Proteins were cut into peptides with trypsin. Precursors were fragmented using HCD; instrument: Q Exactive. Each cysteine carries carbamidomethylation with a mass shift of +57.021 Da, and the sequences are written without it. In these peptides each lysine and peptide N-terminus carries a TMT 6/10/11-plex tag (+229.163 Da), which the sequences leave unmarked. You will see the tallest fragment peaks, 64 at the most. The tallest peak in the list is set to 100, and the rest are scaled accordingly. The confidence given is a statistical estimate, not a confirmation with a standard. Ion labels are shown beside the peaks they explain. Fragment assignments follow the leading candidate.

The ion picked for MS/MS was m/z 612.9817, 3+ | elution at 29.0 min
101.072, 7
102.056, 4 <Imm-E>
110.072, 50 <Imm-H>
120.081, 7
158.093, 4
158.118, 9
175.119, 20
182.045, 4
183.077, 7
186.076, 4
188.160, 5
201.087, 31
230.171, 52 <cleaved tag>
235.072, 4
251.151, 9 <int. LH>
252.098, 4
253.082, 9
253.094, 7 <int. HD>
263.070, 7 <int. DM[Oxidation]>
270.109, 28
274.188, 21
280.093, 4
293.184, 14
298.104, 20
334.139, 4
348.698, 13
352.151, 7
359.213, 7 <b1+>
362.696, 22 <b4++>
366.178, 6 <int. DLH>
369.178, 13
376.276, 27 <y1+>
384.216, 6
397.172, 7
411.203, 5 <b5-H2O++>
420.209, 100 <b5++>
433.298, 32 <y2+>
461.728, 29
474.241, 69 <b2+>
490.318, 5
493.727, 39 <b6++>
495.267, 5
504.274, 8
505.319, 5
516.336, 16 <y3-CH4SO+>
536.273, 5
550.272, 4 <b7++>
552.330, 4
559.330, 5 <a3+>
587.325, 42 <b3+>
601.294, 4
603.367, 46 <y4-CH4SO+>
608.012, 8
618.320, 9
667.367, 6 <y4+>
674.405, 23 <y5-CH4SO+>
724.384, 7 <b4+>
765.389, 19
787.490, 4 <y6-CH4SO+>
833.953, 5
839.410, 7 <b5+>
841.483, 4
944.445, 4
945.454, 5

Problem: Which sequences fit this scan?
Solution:
#1 EDLHDM[Oxidation]LASM[Oxidation]GK, very strong

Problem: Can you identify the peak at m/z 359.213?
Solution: The peak at m/z 359.213 is b1+: the first residue (E), charge 1+.

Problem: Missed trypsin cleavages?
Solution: Count: 0.

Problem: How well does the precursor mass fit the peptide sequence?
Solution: Calc. m/z 612.9794, error +3.8 ppm.

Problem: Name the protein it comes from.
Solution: Myosin, light chain 12A, regulatory, non-sarcomeric (Myl12a, Q6ZWQ9), residues 52 to 63; number of other genes with the same peptide: 2.